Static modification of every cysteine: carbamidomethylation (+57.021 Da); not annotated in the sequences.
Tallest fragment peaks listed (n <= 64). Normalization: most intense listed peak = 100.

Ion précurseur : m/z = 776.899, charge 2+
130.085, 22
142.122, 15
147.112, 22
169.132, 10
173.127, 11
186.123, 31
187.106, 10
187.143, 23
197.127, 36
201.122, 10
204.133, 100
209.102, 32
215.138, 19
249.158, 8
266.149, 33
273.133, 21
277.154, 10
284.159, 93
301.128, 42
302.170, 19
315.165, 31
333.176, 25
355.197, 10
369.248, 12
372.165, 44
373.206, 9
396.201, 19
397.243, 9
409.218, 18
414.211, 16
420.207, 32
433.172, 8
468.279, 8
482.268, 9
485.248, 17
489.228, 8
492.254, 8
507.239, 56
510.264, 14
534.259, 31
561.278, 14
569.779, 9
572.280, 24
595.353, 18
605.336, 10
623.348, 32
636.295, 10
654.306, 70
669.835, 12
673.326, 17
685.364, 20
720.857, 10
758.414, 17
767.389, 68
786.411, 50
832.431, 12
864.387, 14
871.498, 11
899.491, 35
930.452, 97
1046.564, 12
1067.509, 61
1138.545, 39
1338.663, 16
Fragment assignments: 130.09: y1-NH3 | 147.11: y1 | 173.13: internal SL-CO | 186.12: y2-H2O | 187.11: y2-NH3 | 187.14: a2 | 197.13: b2-H2O | 201.12: internal SL | 204.13: y2 | 209.10: internal AH | 215.14: b2 | 249.16: internal YI-CO | 273.13: internal HY-CO | 277.15: internal YI | 284.16: b3-H2O | 301.13: internal HY | 302.17: b3 | 315.17: y3-H2O | 333.18: y3 | 372.17: internal AHY | 373.21: internal TSLA | 397.24: b4-H2O | 409.22: internal SLAH | 414.21: internal HYI | 420.21: y4 | 468.28: b5-H2O | 485.25: internal LAHY | 489.23: y5-H2O | 507.24: y5 | 534.26: y9^2+ | 561.28: internal HYIF | 569.78: y10^2+ | 595.35: a6 | 605.34: b6-H2O | 623.35: b6 | 636.30: y6-H2O | 654.31: y6 | 669.84: y12^2+ | 758.41: a7 | 767.39: y7 | 786.41: b7 | 871.50: a8 | 899.49: b8 | 930.45: y8 | 1046.56: b9 | 1067.51: y9 | 1138.55: y10 | 1338.66: y12
Top hit: LTSLAHYIFSSEGK
Confidence in the match: 99%
Explained intensity: 86% | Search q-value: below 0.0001 | Measured neutral mass: 1551.783 Da | Residues the ladder does not order: L1-T2

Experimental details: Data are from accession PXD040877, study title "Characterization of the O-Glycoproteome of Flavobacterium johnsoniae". Organism(s): Flavobacterium johnsoniae UW101. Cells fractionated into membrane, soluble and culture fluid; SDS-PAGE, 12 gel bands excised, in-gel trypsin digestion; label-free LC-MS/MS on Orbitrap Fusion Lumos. Sample conditions: strain: UW101; material: soluble fraction; extract: SDS-PAGE gel bands, trypsin digest. Digestion: trypsin. Instrument of acquisition: Orbitrap Fusion Lumos.